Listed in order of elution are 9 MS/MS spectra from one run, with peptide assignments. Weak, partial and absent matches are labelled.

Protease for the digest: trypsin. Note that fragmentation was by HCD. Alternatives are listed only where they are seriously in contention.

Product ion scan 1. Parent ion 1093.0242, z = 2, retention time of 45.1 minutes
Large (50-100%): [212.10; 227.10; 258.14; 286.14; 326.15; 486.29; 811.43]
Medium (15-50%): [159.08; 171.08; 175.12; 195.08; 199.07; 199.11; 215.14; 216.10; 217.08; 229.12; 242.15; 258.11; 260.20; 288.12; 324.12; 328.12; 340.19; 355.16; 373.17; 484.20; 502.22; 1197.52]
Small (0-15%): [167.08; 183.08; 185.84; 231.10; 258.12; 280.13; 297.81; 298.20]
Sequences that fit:
#1 [+57.0215]-VESEAGLTETWNPNNPELK (prob. 30%)
#2 VE[+57.0215]SEAGLTETWNPNNPELK (prob. 10%)
Fragment matches, assuming the first:
y2 +LK: 260.20
y4 +PE: 486.29
y7 +PNN: 811.43
b2 +[+57.0215]-VE: 286.14
b3 +S: 373.17
b4 +E: 502.22
b3-H2O: 355.16
b4-H2O: 484.20
a2: 258.14
internal-AGL: 242.15
internal-SEA: 288.12
internal-NPN: 326.15
internal-PEL: 340.19

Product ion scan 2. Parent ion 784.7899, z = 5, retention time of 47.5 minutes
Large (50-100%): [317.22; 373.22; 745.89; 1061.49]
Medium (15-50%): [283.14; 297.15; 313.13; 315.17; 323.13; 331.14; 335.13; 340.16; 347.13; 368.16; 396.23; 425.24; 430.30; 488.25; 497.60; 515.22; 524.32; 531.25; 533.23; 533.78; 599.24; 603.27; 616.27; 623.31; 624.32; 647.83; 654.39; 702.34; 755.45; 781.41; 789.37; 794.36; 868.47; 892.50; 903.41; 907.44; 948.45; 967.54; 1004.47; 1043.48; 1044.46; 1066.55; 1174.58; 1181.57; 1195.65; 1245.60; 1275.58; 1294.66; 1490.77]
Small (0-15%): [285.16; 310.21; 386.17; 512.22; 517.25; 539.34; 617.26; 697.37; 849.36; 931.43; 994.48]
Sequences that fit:
#1 EAANFTSQVIIM[+15.9949]NHPGQIGNGYAPVLDC[+71.0371]HTSHIAVK (prob. 30%)
#2 EAANFTSQVIIMNHP[+15.9949]GQIGNGYAPVLDC[+71.0371]HTSHIAVK (prob. 5%)
Fragment matches, assuming the first:
y3 +AVK: 317.22
y4 +I: 430.30
y6 +SH: 654.39
y7 +T: 755.45
y8 +H: 892.50
y9 +C[+71.0371]: 1066.55
y9 2+: 533.78
y10 +D: 1181.57
y11 +L: 1294.66
y11 2+: 647.83
y12 2+ +V: 697.37
y13 +P: 1490.77
y13 2+: 745.89
y13 3+: 497.60
y14 2+ +A: 781.41
b4: 386.17
b5 +F: 533.23
b9: 948.45
b4-H2O: 368.16
b5-H2O: 515.22
b6-H2O: 616.27
b6-NH3: 617.26
b9-NH3: 931.43
internal-PGQ: 283.14
internal-IGN: 285.16
internal-SQV-H2O: 297.15
internal-PVL: 310.21
internal-SQV: 315.17
internal-NGY: 335.13
internal-PGQI: 396.23
internal-PVLD: 425.24
internal-IIM[+15.9949]N: 488.25

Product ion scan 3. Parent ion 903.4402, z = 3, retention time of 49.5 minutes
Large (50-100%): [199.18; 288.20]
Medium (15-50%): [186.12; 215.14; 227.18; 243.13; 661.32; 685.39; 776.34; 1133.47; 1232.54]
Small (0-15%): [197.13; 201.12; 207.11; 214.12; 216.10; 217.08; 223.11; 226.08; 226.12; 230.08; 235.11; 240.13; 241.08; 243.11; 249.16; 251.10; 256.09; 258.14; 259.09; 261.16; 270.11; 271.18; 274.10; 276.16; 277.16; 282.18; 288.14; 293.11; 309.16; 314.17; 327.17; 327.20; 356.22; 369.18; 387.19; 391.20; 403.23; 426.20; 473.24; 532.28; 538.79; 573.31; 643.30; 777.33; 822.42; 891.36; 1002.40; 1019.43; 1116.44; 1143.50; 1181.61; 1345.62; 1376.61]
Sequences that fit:
#1 RFYLAGNHEQEFLRYQHQ[+0.9840]QGGK as its M+1 isotope (prob. 15%)
#2 RFYLAGNHEQEFLRYQHQQ[+0.9840]GGK as its M+1 isotope (prob. 15%)
#3 RFYLAGNHEQEFLRYQ[+0.9840]HQQGGK as its M+1 isotope (prob. 15%)
Fragment matches, assuming the first:
y3 +GGK: 261.16
b7: 822.42
b11: 1345.62
y2-H2O: 186.12

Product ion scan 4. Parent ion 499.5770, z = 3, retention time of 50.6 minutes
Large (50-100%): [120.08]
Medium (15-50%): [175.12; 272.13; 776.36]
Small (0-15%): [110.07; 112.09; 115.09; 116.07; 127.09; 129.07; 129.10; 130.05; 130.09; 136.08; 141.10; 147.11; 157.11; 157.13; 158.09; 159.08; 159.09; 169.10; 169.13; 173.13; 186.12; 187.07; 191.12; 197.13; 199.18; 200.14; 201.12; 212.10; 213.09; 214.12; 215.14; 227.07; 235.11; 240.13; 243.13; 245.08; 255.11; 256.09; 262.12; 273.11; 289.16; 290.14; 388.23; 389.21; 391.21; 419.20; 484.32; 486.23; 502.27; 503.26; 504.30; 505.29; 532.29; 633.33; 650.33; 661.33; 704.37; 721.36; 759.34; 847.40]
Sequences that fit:
#1 RDFLEDAFNVN[+0.9840]R (prob. 95%)
Fragment matches:
y1 +R: 175.12
y2 +N[+0.9840]: 290.14
y3 +V: 389.21
y4 +N: 503.26
y5 +F: 650.33
y6 +A: 721.36
b2 +RD: 272.13
b3 +F: 419.20
b4 +L: 532.29
b5 +E: 661.33
b6 +D: 776.36
b7 +A: 847.40
y1-H2O: 157.11
y1-NH3: 158.09
y4-NH3: 486.23
b2-NH3: 255.11
b6-NH3: 759.34
a3: 391.21
a5: 633.33
internal-DA-CO: 159.08
internal-NV-CO: 186.12
internal-DA: 187.07
internal-NV: 214.12
internal-LE-CO: 215.14
internal-ED-H2O: 227.07
internal-LE: 243.13
internal-ED: 245.08
internal-FN: 262.12
imm(R-NH3): 112.09
imm(F): 120.08

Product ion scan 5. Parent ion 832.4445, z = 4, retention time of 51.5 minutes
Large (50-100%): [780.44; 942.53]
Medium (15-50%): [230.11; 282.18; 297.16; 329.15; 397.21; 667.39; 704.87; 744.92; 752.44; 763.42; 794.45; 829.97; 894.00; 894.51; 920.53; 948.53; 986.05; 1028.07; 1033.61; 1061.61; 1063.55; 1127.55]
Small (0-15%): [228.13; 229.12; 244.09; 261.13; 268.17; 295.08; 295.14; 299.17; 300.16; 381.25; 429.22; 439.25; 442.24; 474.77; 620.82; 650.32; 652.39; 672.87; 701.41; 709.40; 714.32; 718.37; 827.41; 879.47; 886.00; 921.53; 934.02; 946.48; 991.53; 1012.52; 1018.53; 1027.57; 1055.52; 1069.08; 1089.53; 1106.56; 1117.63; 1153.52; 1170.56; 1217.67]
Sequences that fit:
#1 GDRLPLGAPALM[+15.9949]MSPQ[+0.9840]AVSPGLVRPELLHER as its M+2 isotope (prob. 45%)
#2 GDRLPLGAPALMM[+15.9949]SPQAVSPGLVRPELLHER as its M+3 isotope (prob. 20%)
#3 GDRLPLGAPALMMSPQAVSP[+15.9949]GLVRPELLHER as its M+3 isotope (prob. 15%)
#4 GDRLPLGAPALM[+15.9949]MSPQAVSPGLVRPELLHER as its M+3 isotope (prob. 10%)
Fragment matches, assuming the first:
y5: 667.39
b3 +GDR: 329.15
b4 +L: 442.24
b6 +PL: 652.39
b7 +G: 709.40
b8 +A: 780.44
b9 2+ +P: 439.25
b10 +A: 948.53
b10 2+: 474.77
b11 +L: 1061.61
b8-NH3: 763.42
b19-H2O 2+: 946.48
a8: 752.44
a10: 920.53
a11: 1033.61
internal-PLG: 268.17
internal-PAL: 282.18
internal-GAPA: 297.16
internal-Q[+0.9840]AV: 300.16
internal-LPLG: 381.25
internal-PQ[+0.9840]AV: 397.21
internal-PALM[+15.9949]: 429.22

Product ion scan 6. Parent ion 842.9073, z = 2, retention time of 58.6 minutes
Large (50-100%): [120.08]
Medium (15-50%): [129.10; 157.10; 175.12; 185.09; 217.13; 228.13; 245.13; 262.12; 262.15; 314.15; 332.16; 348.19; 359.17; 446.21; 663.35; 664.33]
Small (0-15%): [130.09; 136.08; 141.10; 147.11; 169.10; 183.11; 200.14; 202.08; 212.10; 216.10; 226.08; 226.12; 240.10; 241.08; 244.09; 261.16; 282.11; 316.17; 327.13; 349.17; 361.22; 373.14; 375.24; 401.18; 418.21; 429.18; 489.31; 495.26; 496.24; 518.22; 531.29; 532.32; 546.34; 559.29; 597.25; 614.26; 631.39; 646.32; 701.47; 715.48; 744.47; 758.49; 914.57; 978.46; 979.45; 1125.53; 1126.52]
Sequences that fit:
#1 SPFNIFSNNPAFSNK as its M+1 isotope (prob. 55%)
#2 SPFNIFSN[+0.9840]NPAFSNK (prob. 15%)
#3 SPFNIFSNN[+0.9840]PAFSNK (prob. 15%)
Fragment matches, assuming the first:
y1 +K: 147.11
y2 +N: 261.16
y3 +S: 348.19
y4 +F: 495.26
y6 +PA: 663.35
y9 +SNN: 978.46
y10 +F: 1125.53
b2 +SP: 185.09
b3 +F: 332.16
b4 +N: 446.21
y1-H2O: 129.10
y1-NH3: 130.09
y6-NH3: 646.32
b3-H2O: 314.15
b4-NH3: 429.18
a2: 157.10
internal-PA-CO: 141.10
internal-PA: 169.10
internal-NI-CO: 200.14
internal-SN: 202.08
internal-NP: 212.10
internal-PF-CO: 217.13
internal-NI: 228.13
internal-PF: 245.13
internal-FN: 262.12
internal-PAF: 316.17
internal-PFN: 359.17
imm(F): 120.08

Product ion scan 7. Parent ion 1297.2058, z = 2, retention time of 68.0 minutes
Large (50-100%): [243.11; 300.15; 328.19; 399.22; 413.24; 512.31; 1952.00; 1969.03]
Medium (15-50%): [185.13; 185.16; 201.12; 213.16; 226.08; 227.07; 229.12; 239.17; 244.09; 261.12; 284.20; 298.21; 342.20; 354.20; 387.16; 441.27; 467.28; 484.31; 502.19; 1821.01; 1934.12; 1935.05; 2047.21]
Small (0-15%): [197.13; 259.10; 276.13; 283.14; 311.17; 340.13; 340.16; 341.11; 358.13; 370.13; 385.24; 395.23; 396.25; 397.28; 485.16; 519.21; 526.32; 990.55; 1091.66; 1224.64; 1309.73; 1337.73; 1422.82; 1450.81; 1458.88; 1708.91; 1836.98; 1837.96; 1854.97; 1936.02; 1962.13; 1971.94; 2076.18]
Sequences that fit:
#1 VLDLAIPVNRPGQIQSFLLSGNQN (prob. 45%)
#2 VLDLAIPVNRPGQLQSFLLSGNQN (prob. 45%)
Fragment matches, assuming the first:
y2 +QN: 261.12
y5 +SGN: 519.21
y18: 1969.03
b2 +VL: 213.16
b3 +D: 328.19
b4 +L: 441.27
b5 +A: 512.31
b10: 1091.66
b18: 1962.13
y2-H2O: 243.11
y2-NH3: 244.09
y3-NH3: 358.13
y5-NH3: 502.19
y17-NH3: 1854.97
y18-NH3: 1952.00
a2: 185.16
a5: 484.31
a18: 1934.12
internal-SGN: 259.10
internal-PGQ: 283.14
internal-LAI: 298.21
internal-DLA: 300.15
internal-PVN: 311.17
internal-LDL: 342.20
internal-SGNQ: 387.16
internal-LDLA: 413.24

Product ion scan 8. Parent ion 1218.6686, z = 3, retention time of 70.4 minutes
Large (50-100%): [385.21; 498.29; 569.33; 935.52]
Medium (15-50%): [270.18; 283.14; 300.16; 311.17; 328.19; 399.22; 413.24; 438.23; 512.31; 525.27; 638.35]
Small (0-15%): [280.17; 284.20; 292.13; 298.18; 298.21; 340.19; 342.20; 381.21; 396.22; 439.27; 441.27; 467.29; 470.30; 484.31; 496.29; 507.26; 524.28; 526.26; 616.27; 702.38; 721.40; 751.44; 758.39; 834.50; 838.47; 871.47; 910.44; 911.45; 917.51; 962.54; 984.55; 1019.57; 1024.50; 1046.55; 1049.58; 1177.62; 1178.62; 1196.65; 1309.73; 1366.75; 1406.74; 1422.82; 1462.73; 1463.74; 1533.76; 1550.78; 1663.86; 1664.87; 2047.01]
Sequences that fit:
#1 [+57.0215]-VLDLAIPVNKPGQLQSFLLSGTQNQPSLLSGFSK (prob. 40%)
Fragment matches:
y3 +FSK: 381.21
y4 +G: 438.23
y5 +S: 525.27
y6 +L: 638.35
y7 +L: 751.44
y8 +S: 838.47
y9 +P: 935.52
y11 +NQ: 1177.62
y14 +GTQ: 1463.74
y15 +S: 1550.78
y16 +L: 1663.86
b2 +[+57.0215]-VL: 270.18
b3 +D: 385.21
b4 +L: 498.29
b5 +A: 569.33
y5-H2O: 507.26
y9-H2O: 917.51
y10-NH3: 1046.55
y15-NH3: 1533.76
a4: 470.30
internal-PSL-H2O: 280.17
internal-PGQ: 283.14
internal-SGF: 292.13
internal-PSL: 298.18
internal-LAI: 298.21
internal-DLA: 300.16
internal-PVN: 311.17
internal-LDL: 342.20
internal-LDLA: 413.24
internal-PGQLQ: 524.28
y11 isotope: 1178.62
y16 isotope: 1664.87

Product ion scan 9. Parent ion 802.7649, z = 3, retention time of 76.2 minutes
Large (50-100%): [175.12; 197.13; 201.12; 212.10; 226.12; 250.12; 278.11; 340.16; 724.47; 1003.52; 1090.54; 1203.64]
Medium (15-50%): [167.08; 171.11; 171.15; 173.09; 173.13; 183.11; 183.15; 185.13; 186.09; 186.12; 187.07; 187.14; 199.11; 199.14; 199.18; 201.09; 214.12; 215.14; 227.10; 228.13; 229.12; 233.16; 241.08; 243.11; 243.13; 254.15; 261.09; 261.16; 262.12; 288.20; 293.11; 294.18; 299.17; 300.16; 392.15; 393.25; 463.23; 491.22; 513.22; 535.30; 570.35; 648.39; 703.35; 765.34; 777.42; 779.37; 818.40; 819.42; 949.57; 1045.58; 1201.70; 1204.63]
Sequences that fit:
#1 NYNVVVEIASILSPEELFNVR as its M+1 isotope (prob. 99%)
Fragment matches:
y1 +R: 175.12
y4 +FNV: 535.30
y5 +L: 648.39
y6 +E: 777.42
y8 +PE: 1003.52
y9 +S: 1090.54
y10 +L: 1203.64
b2 +NY: 278.11
b3 +N: 392.15
b4 +V: 491.22
b7 +VVE: 818.40
b2-NH3: 261.09
a2: 250.12
a4: 463.23